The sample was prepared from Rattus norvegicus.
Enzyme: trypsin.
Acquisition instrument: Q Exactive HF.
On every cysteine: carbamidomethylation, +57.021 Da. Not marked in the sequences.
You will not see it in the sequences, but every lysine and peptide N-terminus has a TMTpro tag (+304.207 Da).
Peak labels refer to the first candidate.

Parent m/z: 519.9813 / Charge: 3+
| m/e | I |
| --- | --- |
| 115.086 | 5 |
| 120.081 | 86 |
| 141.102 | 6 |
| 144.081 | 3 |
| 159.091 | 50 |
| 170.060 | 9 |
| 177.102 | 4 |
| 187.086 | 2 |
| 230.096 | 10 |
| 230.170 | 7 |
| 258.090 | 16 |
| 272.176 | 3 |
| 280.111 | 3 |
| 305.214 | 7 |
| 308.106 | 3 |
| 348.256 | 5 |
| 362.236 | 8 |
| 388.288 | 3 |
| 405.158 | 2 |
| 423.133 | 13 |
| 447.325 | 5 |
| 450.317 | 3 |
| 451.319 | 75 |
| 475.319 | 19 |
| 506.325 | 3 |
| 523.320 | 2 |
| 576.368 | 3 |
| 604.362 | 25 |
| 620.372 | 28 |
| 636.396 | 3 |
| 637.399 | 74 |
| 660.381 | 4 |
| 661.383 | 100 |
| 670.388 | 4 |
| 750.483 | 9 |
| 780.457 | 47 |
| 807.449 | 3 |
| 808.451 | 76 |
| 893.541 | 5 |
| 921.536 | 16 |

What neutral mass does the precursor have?
Neutral mass = 3 × (m/z − 1.00728) = 1556.922 Da.

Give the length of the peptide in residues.
Number of residues: 8.

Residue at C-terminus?
K (lysine).

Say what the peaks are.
[(451.319, "y1 +K"), (637.399, "y2 +W"), (750.483, "y3 +L"), (362.236, "b1 +G"), (475.319, "b2 +L"), (604.362, "b3 +E"), (661.383, "b4 +G"), (808.451, "b5 +F"), (921.536, "b6 +L"), (620.372, "y2-NH3"), (447.325, "a2"), (576.368, "a3"), (780.457, "a5"), (893.541, "a6"), (120.081, "Imm-F"), (159.091, "Imm-W"), (305.214, "cleaved tag")]

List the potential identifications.
GLEGFLWK
Confidence: 0.99